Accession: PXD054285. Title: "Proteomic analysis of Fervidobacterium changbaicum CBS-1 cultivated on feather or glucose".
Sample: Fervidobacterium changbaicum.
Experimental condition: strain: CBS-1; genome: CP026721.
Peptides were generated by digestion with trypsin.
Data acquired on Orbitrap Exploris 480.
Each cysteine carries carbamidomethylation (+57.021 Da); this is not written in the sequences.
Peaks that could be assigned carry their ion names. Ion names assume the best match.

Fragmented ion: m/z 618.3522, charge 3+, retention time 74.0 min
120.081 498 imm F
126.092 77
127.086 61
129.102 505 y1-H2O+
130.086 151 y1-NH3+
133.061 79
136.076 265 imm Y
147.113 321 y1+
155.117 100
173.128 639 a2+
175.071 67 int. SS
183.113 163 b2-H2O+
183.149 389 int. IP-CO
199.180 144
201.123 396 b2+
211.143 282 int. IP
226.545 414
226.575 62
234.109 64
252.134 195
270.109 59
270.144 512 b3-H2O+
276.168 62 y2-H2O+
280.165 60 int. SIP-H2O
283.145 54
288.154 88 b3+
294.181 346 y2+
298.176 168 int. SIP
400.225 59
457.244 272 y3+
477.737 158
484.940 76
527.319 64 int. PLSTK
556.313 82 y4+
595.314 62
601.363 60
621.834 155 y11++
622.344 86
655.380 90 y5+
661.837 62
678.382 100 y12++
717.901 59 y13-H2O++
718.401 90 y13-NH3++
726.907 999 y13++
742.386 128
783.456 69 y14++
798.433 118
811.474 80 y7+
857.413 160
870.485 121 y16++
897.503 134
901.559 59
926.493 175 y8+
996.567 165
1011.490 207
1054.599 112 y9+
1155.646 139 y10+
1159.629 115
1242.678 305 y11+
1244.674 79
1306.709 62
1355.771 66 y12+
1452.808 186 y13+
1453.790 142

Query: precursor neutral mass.
Applying (m/z − 1.00728) × 3 yields 1852.035 Da.

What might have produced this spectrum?
* ISSIPLSTKDGVVVYFK (confidence 0.99)

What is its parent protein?
Uncharacterized protein (CBS1_10205, A0ABX5QUC8), residues 166 to 182.